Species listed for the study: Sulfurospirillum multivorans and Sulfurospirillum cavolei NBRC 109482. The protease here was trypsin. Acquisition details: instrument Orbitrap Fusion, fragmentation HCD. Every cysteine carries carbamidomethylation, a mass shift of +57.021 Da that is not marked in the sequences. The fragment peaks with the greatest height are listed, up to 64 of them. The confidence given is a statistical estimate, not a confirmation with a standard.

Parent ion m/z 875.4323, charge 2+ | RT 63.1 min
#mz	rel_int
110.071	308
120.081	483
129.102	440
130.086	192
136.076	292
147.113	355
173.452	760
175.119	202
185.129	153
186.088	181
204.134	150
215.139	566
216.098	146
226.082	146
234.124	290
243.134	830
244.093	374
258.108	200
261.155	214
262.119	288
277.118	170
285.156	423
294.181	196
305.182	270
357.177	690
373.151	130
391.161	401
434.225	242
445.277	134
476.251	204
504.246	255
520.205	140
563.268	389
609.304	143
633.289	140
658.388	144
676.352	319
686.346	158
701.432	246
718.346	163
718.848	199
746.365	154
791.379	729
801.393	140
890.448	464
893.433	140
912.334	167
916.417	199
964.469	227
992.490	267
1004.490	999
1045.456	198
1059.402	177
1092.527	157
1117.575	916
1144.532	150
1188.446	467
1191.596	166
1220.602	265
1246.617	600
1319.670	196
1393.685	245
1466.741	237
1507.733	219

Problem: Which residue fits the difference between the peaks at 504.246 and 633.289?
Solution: The residue mass of glutamate (E) is 129.043, which matches the gap of 129.043.

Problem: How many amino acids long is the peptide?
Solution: It contains 15 residues.

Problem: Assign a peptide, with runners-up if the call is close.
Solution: {"IENFELNVDIEETGK": "near certain"}

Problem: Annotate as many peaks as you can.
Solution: immonium F 120.081; y1-18 129.102; y1-17 130.086; y1 147.113; y2 204.134; a2 215.139; int(EN-28) 216.098; int(EN-18) 226.082; int(NF-28) 234.124; b2 243.134; int(EN) 244.093; int(NF) 262.119; int(FE) 277.118; y3 305.182; b3 357.177; int(ENF-18) 373.151; int(ENF) 391.161; y4 434.225; a4 476.251; b4 504.246; int(ENFE) 520.205; y5 563.268; b5 633.289; y6 676.352; y7 791.379; y8 890.448; y9 1004.490; y10 1117.575; y11 1246.617; y12 1393.685; y13 1507.733

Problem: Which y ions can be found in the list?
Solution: y1, y2, y3, y4, y5, y6, y7, y8, y9, y10, y11, y12 and y13.